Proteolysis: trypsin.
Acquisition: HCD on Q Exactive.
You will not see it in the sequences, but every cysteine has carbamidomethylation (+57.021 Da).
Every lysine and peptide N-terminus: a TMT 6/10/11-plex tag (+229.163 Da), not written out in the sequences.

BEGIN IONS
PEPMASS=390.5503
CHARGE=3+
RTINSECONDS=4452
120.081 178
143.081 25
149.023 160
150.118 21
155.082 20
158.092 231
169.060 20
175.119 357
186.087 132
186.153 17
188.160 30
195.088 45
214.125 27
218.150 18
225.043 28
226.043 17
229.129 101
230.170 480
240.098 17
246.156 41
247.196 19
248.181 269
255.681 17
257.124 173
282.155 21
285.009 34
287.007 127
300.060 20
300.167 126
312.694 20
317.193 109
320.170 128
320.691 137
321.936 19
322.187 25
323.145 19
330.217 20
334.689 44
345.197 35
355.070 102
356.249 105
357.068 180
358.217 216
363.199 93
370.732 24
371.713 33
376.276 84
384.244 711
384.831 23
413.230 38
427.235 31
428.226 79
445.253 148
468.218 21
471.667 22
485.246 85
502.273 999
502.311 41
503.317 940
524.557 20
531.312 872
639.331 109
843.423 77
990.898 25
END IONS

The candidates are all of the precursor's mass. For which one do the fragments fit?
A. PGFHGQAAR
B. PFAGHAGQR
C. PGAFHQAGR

A, that is, PGFHGQAAR. Matched b and y ions per candidate: 12 for A, 2 for B and 3 for C.

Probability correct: 99%
Peaks accounted for:
502.273 → y5
503.317 → a3
531.312 → b3
384.244 → b2
230.170 → cleaved tag
175.119 → y1
158.092 → y1-NH3
120.081 → immonium F
257.124 → int(GQA)
445.253 → y4
186.087 → int(GQ)
320.170 → y6++
300.167 → y3-NH3
317.193 → y3
639.331 → y6
356.249 → a2
229.129 → y2-NH3
363.199 → b5++
485.246 → y5-NH3
428.226 → y4-NH3
843.423 → y8
195.088 → int(HG)
334.689 → b4++
246.156 → y2
143.081 → int(AA)
323.145 → int(HGQ)